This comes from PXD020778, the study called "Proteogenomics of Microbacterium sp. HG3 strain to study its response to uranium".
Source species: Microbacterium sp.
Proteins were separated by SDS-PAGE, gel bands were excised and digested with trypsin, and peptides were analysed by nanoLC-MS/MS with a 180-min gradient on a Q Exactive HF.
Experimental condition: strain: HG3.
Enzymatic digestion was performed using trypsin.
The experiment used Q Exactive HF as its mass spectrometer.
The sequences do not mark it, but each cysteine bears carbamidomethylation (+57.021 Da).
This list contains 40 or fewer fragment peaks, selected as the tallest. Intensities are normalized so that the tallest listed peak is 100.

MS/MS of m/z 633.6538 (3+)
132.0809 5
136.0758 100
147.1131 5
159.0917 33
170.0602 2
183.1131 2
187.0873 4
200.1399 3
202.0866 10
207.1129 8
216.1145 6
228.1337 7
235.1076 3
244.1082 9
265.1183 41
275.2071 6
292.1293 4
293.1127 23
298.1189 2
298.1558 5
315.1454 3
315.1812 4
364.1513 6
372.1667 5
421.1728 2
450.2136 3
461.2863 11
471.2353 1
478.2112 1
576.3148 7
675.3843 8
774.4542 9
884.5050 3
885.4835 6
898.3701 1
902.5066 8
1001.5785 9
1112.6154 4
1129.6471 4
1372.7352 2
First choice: YEAYGWQVQVVDWKK
Estimated probability: 99%
Chemical formula: C91H127N21O24; Theoretical neutral mass: 1897.9363 Da; Precursor mass error: +1.7 ppm; Share of listed intensity explained: 91%; Backbone bonds with an ion: 12 of 14; Measured neutral mass: 1897.940 Da; Residues whose order the peaks leave open: Y1-E2, G5-W6
Annotation:
  147.1131 y1
  275.2071 y2
  461.2863 y3
  576.3148 y4
  675.3843 y5
  774.4542 y6
  902.5066 y7
  1001.5785 y8
  1129.6471 y9
  1372.7352 y11
  293.1127 b2
  364.1513 b3
  898.3701 b7
  884.5050 y7-H2O
  885.4835 y7-NH3
  1112.6154 y9-NH3
  265.1183 a2
  200.1399 int QV-CO
  207.1129 int AY-CO
  216.1145 int GW-CO
  228.1337 int QV
  235.1076 int AY
  244.1082 int GW
  292.1293 int AYG
  315.1454 int WQ
  315.1812 int WK
  372.1667 int GWQ
  421.1728 int EAYG
  471.2353 int GWQV
  478.2112 int AYGW
  136.0758 Imm-Y
  159.0917 Imm-W